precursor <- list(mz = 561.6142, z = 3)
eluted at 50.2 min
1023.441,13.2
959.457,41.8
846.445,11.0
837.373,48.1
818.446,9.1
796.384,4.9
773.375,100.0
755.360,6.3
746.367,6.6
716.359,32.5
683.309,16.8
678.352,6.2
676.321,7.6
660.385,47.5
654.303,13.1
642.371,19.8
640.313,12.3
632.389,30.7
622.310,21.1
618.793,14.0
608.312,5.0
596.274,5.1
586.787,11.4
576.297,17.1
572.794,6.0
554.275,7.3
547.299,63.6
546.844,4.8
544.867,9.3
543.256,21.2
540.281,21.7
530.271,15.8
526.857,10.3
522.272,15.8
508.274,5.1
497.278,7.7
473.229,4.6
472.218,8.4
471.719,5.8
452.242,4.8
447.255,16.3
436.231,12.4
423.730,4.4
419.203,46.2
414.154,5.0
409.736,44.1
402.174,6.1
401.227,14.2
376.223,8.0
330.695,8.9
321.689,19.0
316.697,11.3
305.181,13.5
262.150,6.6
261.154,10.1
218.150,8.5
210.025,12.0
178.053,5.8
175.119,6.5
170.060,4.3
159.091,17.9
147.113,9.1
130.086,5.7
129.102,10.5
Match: RFDKLWGGM[Oxidation]EAASAK
P(correct): 0.99
Alternatives: none close
Molecular formula: C74H115N21O22S | Calculated monoisotopic mass: 1681.8246 Da | Precursor error: -2.3 ppm | Matched intensity: 66% | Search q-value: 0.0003 | From protein: 3-dehydrosphinganine reductase (CHLRE_17g702750v5, A0A2K3CP34) | Location: 302-316 | Observed mass: 1681.821 Da | Order taken from the database: R1-D3, G8-M9
Annotation: y1 at 147.113, y2 at 218.150, y3 at 305.181, y4 at 376.223, y5 at 447.255, y6 at 576.297, y9 at 837.373, y10 at 1023.441, b3 at 419.203, b4 at 547.299, b5 at 660.385, b5 2+ at 330.695, b6 2+ at 423.730, b7 2+ at 452.242, b9 2+ at 554.275, b10 2+ at 618.793, b11 2+ at 654.303, y1-H2O at 129.102, y1-NH3 at 130.086, y8-CH4SO at 716.359, y9-CH4SO at 773.375, y10-CH4SO at 959.457, y14-NH3 2+ at 755.360, b3-NH3 at 402.174, b4-NH3 at 530.271, b5-H2O at 642.371, b5-H2O 2+ at 321.689, a5 at 632.389, precursor-CH4SO 3+ at 540.281, Imm-W at 159.091

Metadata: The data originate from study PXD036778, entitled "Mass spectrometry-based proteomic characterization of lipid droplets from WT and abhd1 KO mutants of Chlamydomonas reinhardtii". Derived from Chlamydomonas reinhardtii. Lipid droplets were isolated from nitrogen-starved Chlamydomonas reinhardtii wild type and two abhd1 insertional knockout mutants. Label-free proteomics compares the LD protein composition between the mutants and wild type, with three replicates each. Recorded for this sample: material: isolated lipid droplets; treatment: nitrogen starvation; genotype: abhd1-1 knockout. Proteolytic enzyme: trypsin. Note that the instrument was Q Exactive HF.